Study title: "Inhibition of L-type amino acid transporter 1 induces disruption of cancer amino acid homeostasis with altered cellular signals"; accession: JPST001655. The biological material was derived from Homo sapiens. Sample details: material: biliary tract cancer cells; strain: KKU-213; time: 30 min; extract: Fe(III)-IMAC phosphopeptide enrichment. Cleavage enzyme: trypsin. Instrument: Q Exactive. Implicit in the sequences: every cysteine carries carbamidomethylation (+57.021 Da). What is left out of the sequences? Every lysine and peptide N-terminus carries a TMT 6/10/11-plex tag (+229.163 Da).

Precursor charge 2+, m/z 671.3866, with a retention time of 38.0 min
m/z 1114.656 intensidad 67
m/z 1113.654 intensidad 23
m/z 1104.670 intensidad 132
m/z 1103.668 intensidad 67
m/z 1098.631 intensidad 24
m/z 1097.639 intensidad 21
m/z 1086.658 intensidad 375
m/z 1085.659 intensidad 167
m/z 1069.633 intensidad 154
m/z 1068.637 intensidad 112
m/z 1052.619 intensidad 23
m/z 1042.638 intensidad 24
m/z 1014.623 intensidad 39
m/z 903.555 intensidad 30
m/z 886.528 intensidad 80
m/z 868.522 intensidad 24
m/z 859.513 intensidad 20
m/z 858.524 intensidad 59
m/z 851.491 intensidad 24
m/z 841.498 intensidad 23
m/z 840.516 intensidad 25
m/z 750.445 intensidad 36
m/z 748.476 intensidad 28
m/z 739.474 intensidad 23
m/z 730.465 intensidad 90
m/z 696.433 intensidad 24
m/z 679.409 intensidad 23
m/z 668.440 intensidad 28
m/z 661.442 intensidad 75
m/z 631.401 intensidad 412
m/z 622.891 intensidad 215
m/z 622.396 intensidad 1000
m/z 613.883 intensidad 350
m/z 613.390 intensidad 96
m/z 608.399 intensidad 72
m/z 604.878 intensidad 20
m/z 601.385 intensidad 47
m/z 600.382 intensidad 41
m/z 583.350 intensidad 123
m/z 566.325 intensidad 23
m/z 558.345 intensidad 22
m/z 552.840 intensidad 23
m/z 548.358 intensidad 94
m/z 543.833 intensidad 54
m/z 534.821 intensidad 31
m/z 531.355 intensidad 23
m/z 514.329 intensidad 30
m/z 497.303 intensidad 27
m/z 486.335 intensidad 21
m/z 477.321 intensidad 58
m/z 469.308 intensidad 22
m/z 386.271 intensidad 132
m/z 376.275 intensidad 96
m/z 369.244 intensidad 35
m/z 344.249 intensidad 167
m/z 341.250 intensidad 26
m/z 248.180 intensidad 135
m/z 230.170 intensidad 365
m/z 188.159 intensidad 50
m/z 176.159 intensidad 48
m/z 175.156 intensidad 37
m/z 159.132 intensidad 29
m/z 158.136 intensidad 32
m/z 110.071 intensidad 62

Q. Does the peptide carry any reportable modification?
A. Yes - phosphorylation on S3.

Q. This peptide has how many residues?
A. Number of residues: 7.

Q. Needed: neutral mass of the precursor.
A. The neutral mass is 1340.759 Da, from (m/z − 1.00728) × 2.

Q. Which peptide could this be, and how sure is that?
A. RQS(ph)LATK, probability 99%

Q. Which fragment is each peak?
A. {"376.275": "y1+ +K", "477.321": "y2+ +T", "548.358": "y3+ +A", "661.442": "y4+ +L", "386.271": "b1+ +R", "514.329": "b2+ +Q", "730.465": "y5-H3PO4+", "858.524": "y6-H3PO4+", "497.303": "b2-NH3+", "583.350": "b3-H3PO4+", "696.433": "b4-H3PO4+", "868.522": "b6-H3PO4+", "486.335": "a2+", "622.396": "p-H3PO4++", "230.170": "whole tag"}

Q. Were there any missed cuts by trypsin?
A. Missed sites: 1, after R1.

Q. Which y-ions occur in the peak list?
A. y1, y2, y3 and y4.

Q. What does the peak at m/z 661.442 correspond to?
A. It is y4+ at m/z 661.442: the last 4 residues (LATK), charge 1+.

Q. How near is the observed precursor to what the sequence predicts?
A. The theoretical value, m/z 671.3864, yields a relative error of +0.3 ppm.